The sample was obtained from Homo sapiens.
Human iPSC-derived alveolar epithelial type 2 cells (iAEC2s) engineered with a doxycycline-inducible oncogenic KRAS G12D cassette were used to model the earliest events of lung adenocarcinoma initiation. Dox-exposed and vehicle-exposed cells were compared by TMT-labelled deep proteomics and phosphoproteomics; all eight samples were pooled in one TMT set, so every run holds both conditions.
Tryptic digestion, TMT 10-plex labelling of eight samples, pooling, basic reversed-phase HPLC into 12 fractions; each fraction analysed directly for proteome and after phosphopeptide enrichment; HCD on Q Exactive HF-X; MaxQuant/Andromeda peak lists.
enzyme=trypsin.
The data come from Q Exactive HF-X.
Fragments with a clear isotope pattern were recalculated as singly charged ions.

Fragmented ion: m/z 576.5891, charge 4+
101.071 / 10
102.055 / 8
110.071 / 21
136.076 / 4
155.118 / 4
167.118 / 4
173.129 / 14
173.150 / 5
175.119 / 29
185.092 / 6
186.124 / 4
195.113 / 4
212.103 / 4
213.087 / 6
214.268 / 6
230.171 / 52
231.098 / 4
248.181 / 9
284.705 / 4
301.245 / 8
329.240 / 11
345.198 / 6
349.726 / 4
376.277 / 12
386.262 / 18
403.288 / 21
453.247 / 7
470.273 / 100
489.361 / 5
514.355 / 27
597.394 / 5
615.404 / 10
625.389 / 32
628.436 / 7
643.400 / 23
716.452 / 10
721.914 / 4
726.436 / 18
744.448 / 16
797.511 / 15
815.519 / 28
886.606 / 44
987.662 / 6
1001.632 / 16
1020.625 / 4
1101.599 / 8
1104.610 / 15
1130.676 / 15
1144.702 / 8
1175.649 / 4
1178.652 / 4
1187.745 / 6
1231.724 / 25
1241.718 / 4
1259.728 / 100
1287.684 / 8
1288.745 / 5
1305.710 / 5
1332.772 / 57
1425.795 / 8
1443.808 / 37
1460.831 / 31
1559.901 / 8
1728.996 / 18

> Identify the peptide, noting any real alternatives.
VGK(tmt)ETVQTTEDQILK(tmt)R (99%)

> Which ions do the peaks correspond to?
175.119 → y1 +R
886.606 → y5
1001.632 → y6 +D
1130.676 → y7 +E
1231.724 → y8 +T
1332.772 → y9 +T
1460.831 → y10 +Q
1559.901 → y11 +V
514.355 → b3 +VGK(tmt)
643.400 → b4 +E
744.448 → b5 +T
628.436 → y3-17
1443.808 → y10-17
721.914 → y10-18^2
625.389 → b4-18
726.436 → b5-18
615.404 → a4
716.452 → a5
101.071 → imm(Q)
102.055 → imm(E)
230.171 → cleaved tag

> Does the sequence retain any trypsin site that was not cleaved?
Uncut after K3 and K15; total 2.